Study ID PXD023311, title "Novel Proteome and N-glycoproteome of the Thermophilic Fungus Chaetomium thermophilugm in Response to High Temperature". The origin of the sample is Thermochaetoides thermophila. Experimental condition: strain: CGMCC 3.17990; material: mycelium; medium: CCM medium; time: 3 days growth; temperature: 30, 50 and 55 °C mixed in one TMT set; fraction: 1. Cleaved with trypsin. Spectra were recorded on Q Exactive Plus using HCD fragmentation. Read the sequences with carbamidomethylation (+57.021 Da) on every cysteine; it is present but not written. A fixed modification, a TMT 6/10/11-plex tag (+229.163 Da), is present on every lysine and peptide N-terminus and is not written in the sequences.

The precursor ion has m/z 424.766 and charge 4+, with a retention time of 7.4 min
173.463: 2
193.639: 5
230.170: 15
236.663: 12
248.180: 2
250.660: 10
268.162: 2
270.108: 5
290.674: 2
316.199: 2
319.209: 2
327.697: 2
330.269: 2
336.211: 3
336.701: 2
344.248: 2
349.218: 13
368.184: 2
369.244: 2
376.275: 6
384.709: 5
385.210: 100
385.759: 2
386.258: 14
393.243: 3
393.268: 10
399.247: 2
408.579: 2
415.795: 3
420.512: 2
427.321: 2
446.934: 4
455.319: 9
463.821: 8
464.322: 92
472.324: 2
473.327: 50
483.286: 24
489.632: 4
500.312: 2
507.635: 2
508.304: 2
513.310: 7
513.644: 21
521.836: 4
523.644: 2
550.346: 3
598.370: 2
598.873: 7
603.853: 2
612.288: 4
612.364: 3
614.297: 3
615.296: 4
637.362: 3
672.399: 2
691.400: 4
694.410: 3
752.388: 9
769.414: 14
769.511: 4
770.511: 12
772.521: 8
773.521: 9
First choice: RNPGDPKPK 0.99
Calculated monoisotopic mass: 1695.0400 Da
Matched intensity: 66%
Backbone bonds with an ion: 8 of 8
From protein: Putative membrane bound hemoprotein (CTHT_0041440, G0SA93)
Taxon: Chaetomium thermophilum
Measured neutral mass: 1695.035 Da
Residues whose order the peaks leave open: none
Marked peaks: 193.639 [b1^2+] | 230.170 [whole tag] | 250.660 [b2^2+] | 270.108 [int. PGD] | 290.674 [b3-NH3^2+] | 327.697 [b4^2+] | 376.275 [y1] | 385.210 [b5^2+] | 408.579 [b7^3+] | 415.795 [y3^2+] | 420.512 [prec-NH3^4+] | 455.319 [y2-H2O] | 464.322 [y4^2+] | 473.327 [y2] | 483.286 [b2-NH3] | 500.312 [b2] | 521.836 [y5^2+] | 550.346 [y6^2+] | 598.873 [y7^2+] | 603.853 [b7-NH3^2+] | 612.364 [b7^2+] | 637.362 [b4-NH3] | 752.388 [b5-NH3] | 769.414 [b5]